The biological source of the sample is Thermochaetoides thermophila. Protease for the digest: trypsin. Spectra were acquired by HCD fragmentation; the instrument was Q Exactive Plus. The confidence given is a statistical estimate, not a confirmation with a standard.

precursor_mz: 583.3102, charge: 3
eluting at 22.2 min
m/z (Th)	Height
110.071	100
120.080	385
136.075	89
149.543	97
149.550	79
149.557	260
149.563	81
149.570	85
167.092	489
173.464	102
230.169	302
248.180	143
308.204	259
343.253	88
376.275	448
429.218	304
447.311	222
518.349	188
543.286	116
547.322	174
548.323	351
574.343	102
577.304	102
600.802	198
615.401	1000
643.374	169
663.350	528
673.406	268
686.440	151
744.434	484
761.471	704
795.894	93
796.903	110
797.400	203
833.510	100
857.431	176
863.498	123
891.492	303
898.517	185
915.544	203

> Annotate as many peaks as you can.
  376.275 y1+
  548.323 y3+
  663.350 y4+
  857.431 y5+
  429.218 y5++
  343.253 b1+
  643.374 b3+
  891.492 b5+
  543.286 b6++
  600.802 b7++
  863.498 a5+
  577.304 prec-H2O+++
  110.071 imm(H)
  120.080 imm(F)
  230.169 intact tag

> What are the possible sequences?
(tmt)-LWNTFH(cam)DGDK(tmt) [90%]

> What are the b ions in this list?
b1, b3, b5, b6 and b7.

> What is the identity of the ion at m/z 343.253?
Ion: b1+. m/z: 343.253. Corresponds to the first residue (L), charge 1+.